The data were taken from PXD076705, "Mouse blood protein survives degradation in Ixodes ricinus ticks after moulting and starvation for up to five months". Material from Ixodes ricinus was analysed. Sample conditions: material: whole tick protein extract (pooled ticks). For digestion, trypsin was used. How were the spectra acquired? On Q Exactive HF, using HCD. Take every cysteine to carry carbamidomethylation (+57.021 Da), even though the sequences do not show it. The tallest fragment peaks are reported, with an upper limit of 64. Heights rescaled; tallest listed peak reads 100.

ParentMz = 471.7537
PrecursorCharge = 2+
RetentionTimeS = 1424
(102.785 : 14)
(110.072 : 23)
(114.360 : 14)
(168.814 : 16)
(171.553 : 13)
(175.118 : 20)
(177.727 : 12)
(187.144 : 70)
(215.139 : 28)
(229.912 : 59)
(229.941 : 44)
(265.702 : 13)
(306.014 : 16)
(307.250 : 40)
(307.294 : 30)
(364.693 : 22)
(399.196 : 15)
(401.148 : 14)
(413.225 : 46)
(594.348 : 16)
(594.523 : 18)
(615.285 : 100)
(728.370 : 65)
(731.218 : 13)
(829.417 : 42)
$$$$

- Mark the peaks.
  110.072 immonium H
175.118 y1
187.144 a2
215.139 b2
413.225 y3
615.285 y5
728.370 y6
829.417 y7

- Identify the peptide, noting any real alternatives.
    LTISDHTR (very strong, 99%)

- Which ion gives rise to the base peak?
  It is y5 at m/z 615.285: the last 5 residues (SDHTR), charge 1+.

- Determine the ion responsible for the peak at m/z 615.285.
  Assignment for m/z 615.285: y5, i.e. the last 5 residues (SDHTR), charge 1+.

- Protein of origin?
  Putative wd40 repeat stress protein/actin (A0A131Y3J7), residues 183 to 190 (other genes whose proteins hold it: 1).